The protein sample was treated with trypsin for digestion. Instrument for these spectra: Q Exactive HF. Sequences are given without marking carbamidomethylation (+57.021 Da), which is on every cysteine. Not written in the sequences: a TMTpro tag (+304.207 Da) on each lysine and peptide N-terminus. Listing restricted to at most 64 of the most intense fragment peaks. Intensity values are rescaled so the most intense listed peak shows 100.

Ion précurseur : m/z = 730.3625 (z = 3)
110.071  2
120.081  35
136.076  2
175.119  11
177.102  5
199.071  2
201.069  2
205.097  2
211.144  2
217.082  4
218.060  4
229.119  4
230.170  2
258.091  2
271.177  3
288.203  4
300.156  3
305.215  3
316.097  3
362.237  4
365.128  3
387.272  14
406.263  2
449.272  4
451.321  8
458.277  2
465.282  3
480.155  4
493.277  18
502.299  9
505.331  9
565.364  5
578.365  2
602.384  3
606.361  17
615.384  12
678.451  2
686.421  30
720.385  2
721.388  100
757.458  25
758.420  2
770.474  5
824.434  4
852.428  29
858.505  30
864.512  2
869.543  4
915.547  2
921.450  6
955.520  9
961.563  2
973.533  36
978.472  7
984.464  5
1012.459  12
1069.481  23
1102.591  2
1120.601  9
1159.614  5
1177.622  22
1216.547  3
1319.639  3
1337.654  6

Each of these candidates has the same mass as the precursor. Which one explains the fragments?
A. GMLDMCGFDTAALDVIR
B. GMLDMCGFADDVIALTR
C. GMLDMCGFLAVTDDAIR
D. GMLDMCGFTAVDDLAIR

Option A. b and y ions that find a matching peak: 20 for A, 13 for B, 14 for C and 14 for D.

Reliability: 99%
Matched peaks: 721.388: b4; 973.533: y9; 120.081: Imm-F; 858.505: y8; 686.421: y6; 852.428: b5; 757.458: y7; 1069.481: b7; 1177.622: y11; 493.277: b2; 606.361: b3; 387.272: y3; 1012.459: b6; 615.384: y5; 175.119: y1; 502.299: y4; 1120.601: y10; 955.520: y9-H2O; 1337.654: y12; 177.102: int(GF-CO); 1159.614: y11-H2O; 984.464: a6; 362.237: b1; 824.434: a5; 217.082: int(DT); 218.060: int(CG); 480.155: int(CGFD); 229.119: int(LD); 288.203: y2; 365.128: int(CGF); 305.215: intact tag; 271.177: y2-NH3; 1216.547: b8; 1319.639: y12-H2O; 300.156: int(ALD); 465.282: a2; 205.097: int(GF); 1102.591: y10-H2O; 199.071: int(DT-H2O); 578.365: a3